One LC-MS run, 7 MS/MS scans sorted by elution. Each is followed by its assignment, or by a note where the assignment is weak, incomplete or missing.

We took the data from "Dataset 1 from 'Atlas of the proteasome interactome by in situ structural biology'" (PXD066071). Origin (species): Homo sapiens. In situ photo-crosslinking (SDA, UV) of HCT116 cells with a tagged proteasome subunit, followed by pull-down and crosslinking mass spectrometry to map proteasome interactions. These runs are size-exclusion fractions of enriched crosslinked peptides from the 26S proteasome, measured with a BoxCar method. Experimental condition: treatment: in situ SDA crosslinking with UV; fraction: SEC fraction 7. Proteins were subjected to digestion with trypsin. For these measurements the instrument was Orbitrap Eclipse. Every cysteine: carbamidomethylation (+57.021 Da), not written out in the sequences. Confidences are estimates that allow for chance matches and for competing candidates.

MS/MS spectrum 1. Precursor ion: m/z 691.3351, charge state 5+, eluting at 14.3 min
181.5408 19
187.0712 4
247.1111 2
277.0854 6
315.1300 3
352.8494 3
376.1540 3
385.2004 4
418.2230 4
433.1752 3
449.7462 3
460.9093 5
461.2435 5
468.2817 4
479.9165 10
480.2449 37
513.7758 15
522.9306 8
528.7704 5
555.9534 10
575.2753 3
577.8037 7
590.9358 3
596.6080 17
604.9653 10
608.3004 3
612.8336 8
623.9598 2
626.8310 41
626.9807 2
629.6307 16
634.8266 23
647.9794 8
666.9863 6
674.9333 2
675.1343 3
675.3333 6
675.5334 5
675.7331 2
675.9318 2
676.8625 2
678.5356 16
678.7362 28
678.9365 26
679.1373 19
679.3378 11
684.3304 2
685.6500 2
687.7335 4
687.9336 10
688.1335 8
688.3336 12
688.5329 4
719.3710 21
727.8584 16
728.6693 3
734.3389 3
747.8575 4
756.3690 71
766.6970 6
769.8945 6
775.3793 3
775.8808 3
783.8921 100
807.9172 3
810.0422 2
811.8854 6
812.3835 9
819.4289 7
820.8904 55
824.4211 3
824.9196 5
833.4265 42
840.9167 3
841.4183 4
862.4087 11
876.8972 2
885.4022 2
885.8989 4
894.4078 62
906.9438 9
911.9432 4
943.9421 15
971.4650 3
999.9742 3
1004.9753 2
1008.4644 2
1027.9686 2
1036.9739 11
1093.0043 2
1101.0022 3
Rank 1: GRRPQYSNPPVQGEVM[Oxidation]EGADNQGAGEQGRPVR - fairly confident
Backbone bonds with an ion: 15 of 31; Precursor neutral mass: 3451.639 Da
Peak identities:
int. GE: 187.07
int. VM[Oxidation]: 247.11
int. M[Oxidation]E: 277.09
int. QGE: 315.13
b9^3: 352.85
int. EVM[Oxidation]: 376.15
b10^3: 385.20
b11^3: 418.22
int. GEVM[Oxidation]: 433.18
y8^2: 449.75
b12^3: 460.91
b12^3 isotope: 461.24
b13^3: 479.92
b8^2: 480.24
y10^2: 513.78
b14^3: 522.93
b9^2: 528.77
b15^3: 555.95
y11^2: 577.80
y17^3: 596.61
b16^3: 604.97
int. PPVQGE: 608.30
b11^2: 626.83
y18^3: 629.63
y12^2: 634.83
b17^3: 647.98
b18^3: 666.99
prec-CH4SO^5: 678.54
prec-CH4SO^5 isotope: 678.74
prec-CH4SO^5 2nd isotope: 678.94
prec-CH4SO^5 3rd isotope: 679.14
prec-H2O^5: 687.73
prec-NH3^5: 687.93
prec-NH3^5 isotope: 688.13
prec-NH3^5 2nd isotope: 688.33
prec-NH3^5 3rd isotope: 688.53
b13^2: 719.37
y14^2: 727.86
y21^3: 734.34
y15-NH3^2: 747.86
y15^2: 756.37
b14-NH3^2: 775.38
b14-NH3^2 isotope: 775.88
b14^2: 783.89
y16-H2O^2: 811.89
y16-NH3^2: 812.38
y16^2: 820.89
b15-NH3^2: 824.92
b15^2: 833.43
y17-CH4SO^2: 862.41
y17-H2O^2: 885.40
y17-NH3^2: 885.90
y17^2: 894.41
b16^2: 906.94
y18-CH4SO^2: 911.94
y18^2: 943.94
b17^2: 971.47
b18^2: 999.97
y20-CH4SO^2: 1004.98
y19^2: 1008.46
y20-H2O^2: 1027.97
y20^2: 1036.97
b20^2: 1093.00
y21^2: 1101.00

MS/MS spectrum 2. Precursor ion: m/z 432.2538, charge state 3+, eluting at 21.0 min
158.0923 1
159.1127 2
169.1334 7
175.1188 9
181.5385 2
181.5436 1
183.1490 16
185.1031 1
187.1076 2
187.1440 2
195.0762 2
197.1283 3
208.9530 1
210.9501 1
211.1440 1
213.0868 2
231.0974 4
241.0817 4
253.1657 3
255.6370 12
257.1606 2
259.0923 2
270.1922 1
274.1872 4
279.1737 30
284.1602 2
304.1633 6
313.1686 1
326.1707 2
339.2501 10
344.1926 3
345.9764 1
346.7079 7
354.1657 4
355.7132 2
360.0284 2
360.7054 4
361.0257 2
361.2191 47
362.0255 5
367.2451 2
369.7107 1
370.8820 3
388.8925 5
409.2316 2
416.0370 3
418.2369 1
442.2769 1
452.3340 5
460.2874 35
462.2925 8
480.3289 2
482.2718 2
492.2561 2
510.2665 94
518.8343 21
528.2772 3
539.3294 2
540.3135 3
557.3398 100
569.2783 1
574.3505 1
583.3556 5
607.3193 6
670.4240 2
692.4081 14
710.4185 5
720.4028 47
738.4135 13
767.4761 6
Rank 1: EELRPLPVSVR - confident
Backbone bonds with an ion: 10 of 10; Precursor neutral mass: 1293.740 Da
Peak identities:
y1-NH3: 158.09
int. VS-CO: 159.11
int. PV-CO: 169.13
y1: 175.12
int. PL-CO: 183.15
int. VS: 187.11
int. PV: 197.13
int. PL: 211.14
a2: 231.10
b2-H2O: 241.08
b4-H2O^2: 255.64
y2-NH3: 257.16
b2: 259.09
int. LR: 270.19
y2: 274.19
y5^2: 279.17
int. PVS: 284.16
b5-H2O^2: 304.16
b5^2: 313.17
y3-NH3: 344.19
b3-H2O: 354.17
b6-H2O^2: 360.71
y3: 361.22
int. LRP: 367.25
b6^2: 369.71
b7-H2O^2: 409.23
b7^2: 418.24
y4-H2O: 442.28
y4: 460.29
y8^2: 462.29
int. LRPL: 480.33
b4-H2O: 510.27
y9^2: 518.83
b4: 528.28
y5-H2O: 539.33
y5-NH3: 540.31
y5: 557.34
y10-H2O^2: 574.35
y10^2: 583.36
b5-H2O: 607.32
y6: 670.42
a6: 710.42
b6-H2O: 720.40
b6: 738.41
y7: 767.48

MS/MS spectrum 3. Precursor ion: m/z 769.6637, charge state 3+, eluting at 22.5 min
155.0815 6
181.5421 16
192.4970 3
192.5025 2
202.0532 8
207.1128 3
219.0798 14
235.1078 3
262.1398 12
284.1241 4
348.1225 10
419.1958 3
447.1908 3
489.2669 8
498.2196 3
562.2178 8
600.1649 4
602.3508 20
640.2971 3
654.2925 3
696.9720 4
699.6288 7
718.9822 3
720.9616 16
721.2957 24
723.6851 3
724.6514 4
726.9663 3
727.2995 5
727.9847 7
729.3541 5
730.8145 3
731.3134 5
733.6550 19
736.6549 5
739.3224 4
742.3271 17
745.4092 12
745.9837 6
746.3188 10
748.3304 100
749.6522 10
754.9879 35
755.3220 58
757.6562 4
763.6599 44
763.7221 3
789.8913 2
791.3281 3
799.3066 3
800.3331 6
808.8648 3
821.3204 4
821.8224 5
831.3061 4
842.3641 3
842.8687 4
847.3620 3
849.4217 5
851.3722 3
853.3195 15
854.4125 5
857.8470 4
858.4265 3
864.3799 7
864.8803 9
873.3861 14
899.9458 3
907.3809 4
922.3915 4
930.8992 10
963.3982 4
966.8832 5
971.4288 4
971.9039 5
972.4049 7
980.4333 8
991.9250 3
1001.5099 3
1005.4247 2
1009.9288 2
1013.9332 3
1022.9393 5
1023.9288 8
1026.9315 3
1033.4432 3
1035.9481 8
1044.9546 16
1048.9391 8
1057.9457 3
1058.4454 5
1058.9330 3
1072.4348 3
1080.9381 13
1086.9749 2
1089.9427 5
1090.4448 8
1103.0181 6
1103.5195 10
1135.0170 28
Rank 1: AM[Oxidation]EVDERPTEQYSDIGGLDK with a calcium ion in place of two protons (+37.947 Da) (unlocalised) - fairly confident
Precursor neutral mass: 2305.969 Da
Peak identities:
b2-CH4SO: 155.08
b2: 219.08
y2: 262.14
b3-CH4SO: 284.12
b3: 348.12
a4: 419.20
b4: 447.19
y5: 489.27
b5-CH4SO: 498.22
b5: 562.22
y6: 602.35
y18^3: 696.97
y13^2: 730.81
y19^3: 745.98
y19^3 isotope: 746.32
prec-CH4SO^3: 748.33
y7: 755.32
prec-H2O^3: 763.66
y14^2: 808.86
y8: 842.36
b7: 847.36
b14^2: 853.32
y15-H2O^2: 864.38
y15-NH3^2: 864.88
y15^2: 873.39
y16-NH3^2: 922.39
y16^2: 930.90
b17^2: 966.88
y17-H2O^2: 971.43
y17^2: 980.43
y9: 1005.42
y18-H2O^2: 1035.95
y18^2: 1044.95
b19-NH3^2: 1072.43
b19^2: 1080.94

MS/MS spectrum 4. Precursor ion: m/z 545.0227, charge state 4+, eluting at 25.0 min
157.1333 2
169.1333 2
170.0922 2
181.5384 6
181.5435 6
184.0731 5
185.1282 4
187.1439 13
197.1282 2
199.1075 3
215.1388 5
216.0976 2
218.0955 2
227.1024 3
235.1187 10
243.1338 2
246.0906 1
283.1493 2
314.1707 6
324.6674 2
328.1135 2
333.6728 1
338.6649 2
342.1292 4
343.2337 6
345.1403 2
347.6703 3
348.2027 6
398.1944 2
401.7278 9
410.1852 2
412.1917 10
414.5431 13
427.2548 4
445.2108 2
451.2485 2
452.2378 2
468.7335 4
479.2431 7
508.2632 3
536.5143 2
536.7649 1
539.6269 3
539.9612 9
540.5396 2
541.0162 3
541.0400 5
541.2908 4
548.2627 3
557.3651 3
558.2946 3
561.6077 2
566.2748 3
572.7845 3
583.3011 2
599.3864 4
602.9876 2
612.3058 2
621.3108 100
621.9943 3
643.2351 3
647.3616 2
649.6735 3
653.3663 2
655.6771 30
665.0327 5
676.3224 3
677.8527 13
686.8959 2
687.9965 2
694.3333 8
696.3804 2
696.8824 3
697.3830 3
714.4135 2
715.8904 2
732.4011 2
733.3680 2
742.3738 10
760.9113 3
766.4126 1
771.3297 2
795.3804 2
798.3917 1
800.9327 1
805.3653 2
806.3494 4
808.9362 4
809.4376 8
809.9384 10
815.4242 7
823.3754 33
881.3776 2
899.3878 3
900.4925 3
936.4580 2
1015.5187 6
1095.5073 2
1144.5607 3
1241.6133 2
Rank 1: PHLMSQELPEDWDKQPVK - confident
Backbone bonds with an ion: 13 of 17; Precursor neutral mass: 2176.062 Da
Peak identities:
int. PV-CO: 169.13
int. PV: 197.13
int. PE-CO: 199.11
int. EL-CO: 215.14
int. SQ: 216.10
int. PE: 227.10
b2: 235.12
int. EL: 243.13
b6-H2O^2: 338.66
int. PED: 342.13
y3: 343.23
int. SQE: 345.14
b6^2: 347.67
b3: 348.20
b7^2: 412.19
y10^3: 414.54
a4: 451.25
y11^3: 452.24
b8^2: 468.73
b4: 479.24
y8^2: 508.26
b5-H2O: 548.26
b5: 566.27
y9^2: 572.78
y5: 599.39
y10-H2O^2: 612.31
y10^2: 621.31
int. PEDWD: 643.24
b6-H2O: 676.32
y11^2: 677.85
b6: 694.33
y6-NH3: 697.38
y6: 714.41
y12-H2O^2: 733.37
y12^2: 742.37
int. PEDWDK: 771.33
a7: 795.38
b7-H2O: 805.37
b7-NH3: 806.35
b7: 823.38
y7: 900.49
b8: 936.46
y8: 1015.52
y9: 1144.56
y10: 1241.61

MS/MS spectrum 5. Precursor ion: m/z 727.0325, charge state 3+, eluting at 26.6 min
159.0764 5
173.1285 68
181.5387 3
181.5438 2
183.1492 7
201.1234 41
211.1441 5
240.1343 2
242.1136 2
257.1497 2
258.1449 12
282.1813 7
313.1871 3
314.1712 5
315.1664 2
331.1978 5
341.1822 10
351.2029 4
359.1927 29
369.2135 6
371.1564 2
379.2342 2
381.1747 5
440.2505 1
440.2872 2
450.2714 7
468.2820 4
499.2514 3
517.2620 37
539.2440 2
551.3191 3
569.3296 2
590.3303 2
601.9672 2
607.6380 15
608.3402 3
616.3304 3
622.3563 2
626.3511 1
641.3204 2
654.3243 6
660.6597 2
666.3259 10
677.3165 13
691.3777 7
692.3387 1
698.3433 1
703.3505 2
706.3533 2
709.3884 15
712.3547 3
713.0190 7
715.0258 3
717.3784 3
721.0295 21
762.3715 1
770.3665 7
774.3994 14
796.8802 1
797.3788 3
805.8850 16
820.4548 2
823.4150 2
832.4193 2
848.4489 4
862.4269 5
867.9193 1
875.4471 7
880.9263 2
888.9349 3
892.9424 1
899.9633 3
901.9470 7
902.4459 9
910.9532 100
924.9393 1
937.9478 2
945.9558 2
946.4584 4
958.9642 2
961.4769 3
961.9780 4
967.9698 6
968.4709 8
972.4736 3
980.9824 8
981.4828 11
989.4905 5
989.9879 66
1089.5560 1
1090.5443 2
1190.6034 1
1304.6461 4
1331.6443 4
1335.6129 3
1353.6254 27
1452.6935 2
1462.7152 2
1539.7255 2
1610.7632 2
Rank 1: unidentified
Precursor neutral mass: 2178.076 Da

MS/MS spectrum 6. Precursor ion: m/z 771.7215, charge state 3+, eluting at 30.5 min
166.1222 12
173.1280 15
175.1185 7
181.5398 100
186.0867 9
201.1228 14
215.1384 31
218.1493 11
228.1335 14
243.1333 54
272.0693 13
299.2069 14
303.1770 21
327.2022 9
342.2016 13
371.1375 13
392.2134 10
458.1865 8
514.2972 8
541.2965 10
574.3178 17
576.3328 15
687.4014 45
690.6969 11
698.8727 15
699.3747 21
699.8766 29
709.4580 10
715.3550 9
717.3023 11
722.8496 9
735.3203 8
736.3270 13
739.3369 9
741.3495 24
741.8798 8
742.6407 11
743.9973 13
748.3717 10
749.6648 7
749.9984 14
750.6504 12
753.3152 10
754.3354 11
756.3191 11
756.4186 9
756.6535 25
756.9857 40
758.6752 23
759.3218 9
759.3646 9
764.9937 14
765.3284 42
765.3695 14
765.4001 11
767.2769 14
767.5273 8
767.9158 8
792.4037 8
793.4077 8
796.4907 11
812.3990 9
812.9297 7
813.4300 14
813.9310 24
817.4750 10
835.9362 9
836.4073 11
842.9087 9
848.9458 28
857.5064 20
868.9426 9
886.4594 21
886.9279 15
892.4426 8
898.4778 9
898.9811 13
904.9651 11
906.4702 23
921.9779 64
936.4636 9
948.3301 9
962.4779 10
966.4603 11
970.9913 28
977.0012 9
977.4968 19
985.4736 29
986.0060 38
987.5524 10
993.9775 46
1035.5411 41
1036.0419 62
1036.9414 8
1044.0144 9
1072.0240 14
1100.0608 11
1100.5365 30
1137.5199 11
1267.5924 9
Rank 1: LGGVDVTGPHLYSIYPHGSTDK - fairly confident
Backbone bonds with an ion: 10 of 21; Precursor neutral mass: 2312.143 Da
Peak identities:
b3: 228.13
a4: 299.21
b4: 327.20
b6: 541.30
y7: 741.35
y13^2: 759.36
y15^2: 836.41
y16^2: 886.93
y17^2: 936.46
y18-NH3^2: 985.47
y18^2: 993.98
y20^2: 1072.02
y21^2: 1100.54
y11: 1267.59

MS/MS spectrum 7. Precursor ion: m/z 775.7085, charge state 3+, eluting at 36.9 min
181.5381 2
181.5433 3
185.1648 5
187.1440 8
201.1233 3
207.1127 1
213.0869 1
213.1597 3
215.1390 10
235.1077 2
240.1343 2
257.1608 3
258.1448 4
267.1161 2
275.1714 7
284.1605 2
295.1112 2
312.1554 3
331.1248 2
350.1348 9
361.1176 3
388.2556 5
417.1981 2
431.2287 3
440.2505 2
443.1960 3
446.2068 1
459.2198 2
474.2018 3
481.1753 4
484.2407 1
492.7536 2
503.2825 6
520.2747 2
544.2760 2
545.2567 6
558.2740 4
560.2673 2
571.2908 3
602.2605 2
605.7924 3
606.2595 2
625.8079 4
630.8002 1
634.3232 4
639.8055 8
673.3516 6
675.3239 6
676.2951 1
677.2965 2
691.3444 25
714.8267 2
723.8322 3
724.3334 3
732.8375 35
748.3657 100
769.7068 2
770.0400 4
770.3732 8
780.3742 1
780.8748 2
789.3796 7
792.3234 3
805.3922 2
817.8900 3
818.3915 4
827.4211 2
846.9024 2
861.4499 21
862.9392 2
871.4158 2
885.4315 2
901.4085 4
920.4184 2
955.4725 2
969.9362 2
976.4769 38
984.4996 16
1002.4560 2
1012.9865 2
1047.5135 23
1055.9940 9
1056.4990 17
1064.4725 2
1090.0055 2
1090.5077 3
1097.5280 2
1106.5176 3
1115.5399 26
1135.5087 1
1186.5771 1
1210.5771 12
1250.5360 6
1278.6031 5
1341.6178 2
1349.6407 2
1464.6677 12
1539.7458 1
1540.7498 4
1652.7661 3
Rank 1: LTSDQKPDVMYADIGGMDIQK - confident
Backbone bonds with an ion: 18 of 20; Precursor neutral mass: 2324.104 Da
Peak identities:
a2: 187.14
int. YA-CO: 207.11
int. PD: 213.09
b2: 215.14
int. YA: 235.11
y2-H2O: 257.16
y2-NH3: 258.14
int. MY-CO: 267.12
y2: 275.17
b3-H2O: 284.16
int. MY: 295.11
int. PDV: 312.16
int. SDQ: 331.12
int. YAD: 350.13
int. GGMD: 361.12
y3: 388.26
b4: 417.20
y8^2: 431.23
int. KPDV: 440.25
int. PDVM: 443.20
int. SDQK: 459.22
int. MYAD: 481.18
b9-NH3^2: 484.24
b9^2: 492.75
y4: 503.28
b5: 545.26
b10^2: 558.27
y11^2: 605.79
int. PDVMY: 606.26
b11-H2O^2: 630.80
y5: 634.32
b11^2: 639.81
b6: 673.35
b12^2: 675.32
int. PDVMYA: 677.30
y6: 691.34
b13-H2O^2: 723.83
b13-H2O^2 isotope: 724.33
b13^2: 732.84
y7: 748.37
prec-H2O^3: 769.71
prec-NH3^3: 770.04
prec-NH3^3 isotope: 770.37
b14-H2O^2: 780.37
b14-H2O^2 isotope: 780.87
b14^2: 789.38
b15^2: 817.89
b15^2 isotope: 818.39
y8: 861.45
b8: 885.43
y9: 976.48
b9: 984.50
y10: 1047.51
y19^2: 1055.99
y19^2 isotope: 1056.50
b20^2: 1090.01
b20^2 isotope: 1090.51
b10-H2O: 1097.53
y20^2: 1106.52
b10: 1115.54
y11: 1210.58
b11: 1278.60
y12: 1341.62
b12: 1349.64
b13: 1464.67
y15: 1652.77